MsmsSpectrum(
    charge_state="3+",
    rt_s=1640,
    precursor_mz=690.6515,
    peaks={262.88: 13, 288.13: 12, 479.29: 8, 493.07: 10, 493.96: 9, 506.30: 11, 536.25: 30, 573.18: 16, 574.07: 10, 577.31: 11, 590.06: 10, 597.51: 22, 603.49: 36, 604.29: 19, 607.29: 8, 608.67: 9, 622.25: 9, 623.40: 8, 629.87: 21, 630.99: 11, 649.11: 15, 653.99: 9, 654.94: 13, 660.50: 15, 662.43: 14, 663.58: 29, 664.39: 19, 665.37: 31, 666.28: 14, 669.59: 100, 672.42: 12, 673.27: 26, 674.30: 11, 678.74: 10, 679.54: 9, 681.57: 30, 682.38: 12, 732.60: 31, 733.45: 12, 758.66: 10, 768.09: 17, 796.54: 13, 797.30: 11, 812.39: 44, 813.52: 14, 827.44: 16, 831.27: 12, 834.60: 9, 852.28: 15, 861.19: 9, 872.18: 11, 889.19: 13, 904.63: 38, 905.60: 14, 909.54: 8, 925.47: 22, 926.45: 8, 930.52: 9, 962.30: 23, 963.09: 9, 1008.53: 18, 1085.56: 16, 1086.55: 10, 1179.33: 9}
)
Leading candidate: M(+15.99)DSQEHKIC(+57.02)LFEGANFK
Estimated probability: 0.99
PTMs: oxidation on M1 and carbamidomethylation on C9
Chemical formula: C89H136N24O29S2
Theoretical neutral mass: 2068.9346 Da
Precursor error: -1.0 ppm
Intensity explained: 39%
Backbone bonds with an ion: 10 of 16
Taxon: Rattus norvegicus
Observed mass: 2068.933 Da
Order not fixed by the main ion series: M1-D2, Q4-E5, H6-I8, A14-N15, F16-K17
Labelled peaks:
479.29,y4
536.25,y5
573.18,b9++
603.49,y15+++
607.29,b5
629.87,b10++
665.37,y6
666.28,y6 isotope
732.60,y12++
768.09,b12++
796.54,b13++
812.39,y7
813.52,y7 isotope
861.19,y14++
889.19,b15++
904.63,y15++
925.47,y8
926.45,y8 isotope
962.30,y16++ or b16++
1085.56,y9
1086.55,y9 isotope

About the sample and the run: The biological material was derived from Rattus norvegicus. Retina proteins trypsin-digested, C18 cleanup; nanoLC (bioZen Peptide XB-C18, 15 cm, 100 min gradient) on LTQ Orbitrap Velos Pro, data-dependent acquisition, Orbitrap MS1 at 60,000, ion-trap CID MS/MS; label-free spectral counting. The sample: strain: Brown Norway; material: retina. The proteins were cleaved with trypsin. Instrument = LTQ Orbitrap Velos. Fragment masses are of low resolution, good to about 0.5 m/z.